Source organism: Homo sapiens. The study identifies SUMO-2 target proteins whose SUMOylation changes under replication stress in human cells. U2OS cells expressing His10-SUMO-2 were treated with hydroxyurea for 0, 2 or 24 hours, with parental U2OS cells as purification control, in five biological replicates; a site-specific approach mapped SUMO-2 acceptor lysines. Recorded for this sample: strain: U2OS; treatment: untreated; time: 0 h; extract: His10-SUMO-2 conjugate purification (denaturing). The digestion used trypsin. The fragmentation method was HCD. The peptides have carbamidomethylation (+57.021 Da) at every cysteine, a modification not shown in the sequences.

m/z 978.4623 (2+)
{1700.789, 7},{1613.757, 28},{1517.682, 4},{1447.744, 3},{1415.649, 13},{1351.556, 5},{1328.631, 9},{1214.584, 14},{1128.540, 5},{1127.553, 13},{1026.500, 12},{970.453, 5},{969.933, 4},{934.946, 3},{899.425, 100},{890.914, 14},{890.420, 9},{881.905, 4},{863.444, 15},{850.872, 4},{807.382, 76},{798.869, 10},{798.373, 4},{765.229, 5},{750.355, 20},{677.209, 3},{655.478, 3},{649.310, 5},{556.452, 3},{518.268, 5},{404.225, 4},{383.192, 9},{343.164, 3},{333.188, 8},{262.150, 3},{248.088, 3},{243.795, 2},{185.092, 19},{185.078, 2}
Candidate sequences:
  SAPSPTSNSTYLTMNAASR [99%]
Formula: C80H130N24O31S; Calculated monoisotopic mass: 1954.9055 Da; Precursor error: +2.3 ppm; Cleavages seen: 16 of 18; Protein match: Zinc finger protein 462 (ZNF462, Q96JM2); Location: 292-310; Organism: Homo sapiens; Order taken from the database: P5-T6, S18-R19
Peak assignments:
m/z 262.150: y2
m/z 333.188: y3
m/z 404.225: y4
m/z 518.268: y5
m/z 649.310: y6
m/z 750.355: y7
m/z 863.444: y8
m/z 1026.500: y9
m/z 1127.553: y10
m/z 1214.584: y11
m/z 1328.631: y12
m/z 1415.649: y13
m/z 1613.757: y15
m/z 807.382: y15++
m/z 1700.789: y16
m/z 899.425: y17++
m/z 934.946: y18++
m/z 343.164: b4
m/z 798.373: y15-H2O++
m/z 798.869: y15-NH3++
m/z 890.420: y17-H2O++
m/z 890.914: y17-NH3++
m/z 185.092: internal-PS
m/z 383.192: internal-PSPT